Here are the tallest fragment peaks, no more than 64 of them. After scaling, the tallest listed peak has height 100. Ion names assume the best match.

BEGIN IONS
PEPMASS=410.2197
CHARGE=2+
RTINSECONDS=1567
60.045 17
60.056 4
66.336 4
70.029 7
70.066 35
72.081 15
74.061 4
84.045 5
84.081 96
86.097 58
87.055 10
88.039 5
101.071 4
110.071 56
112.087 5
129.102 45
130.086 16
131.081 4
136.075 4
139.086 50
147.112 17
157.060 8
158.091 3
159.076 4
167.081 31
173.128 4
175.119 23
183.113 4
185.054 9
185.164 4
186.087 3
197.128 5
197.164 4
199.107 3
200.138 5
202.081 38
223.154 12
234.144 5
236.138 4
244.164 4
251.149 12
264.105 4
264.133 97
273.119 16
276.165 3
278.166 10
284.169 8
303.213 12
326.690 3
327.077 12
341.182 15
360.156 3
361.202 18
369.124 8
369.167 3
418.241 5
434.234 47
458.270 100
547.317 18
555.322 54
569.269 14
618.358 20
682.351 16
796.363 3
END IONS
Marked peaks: y1 (175.12), y4 (434.23), y5 (547.32), y6 (618.36), b2 (202.08), b3 (273.12), y1-NH3 (158.09), b2-NH3 (185.05), a1 (60.05), T immonium (74.06), L/I immonium (86.10), N immonium (87.06), R-NH3 immonium (112.09)
Putative peptide: SNAISTAR, 95%
Modified residues: none; Monoisotopic mass: 818.4246 Da; Precursor mass error: +0.3 ppm; Intensity explained: 24%; From protein: Pre-mRNA-splicing factor SYF1 (SYF1, Q04048); Position in protein: 460-467; Order taken from the database: S1-N2, S5-A7

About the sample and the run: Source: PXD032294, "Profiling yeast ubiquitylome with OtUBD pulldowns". Sample: Saccharomyces cerevisiae. The peptides come from proteins digested with trypsin. Run on Q Exactive.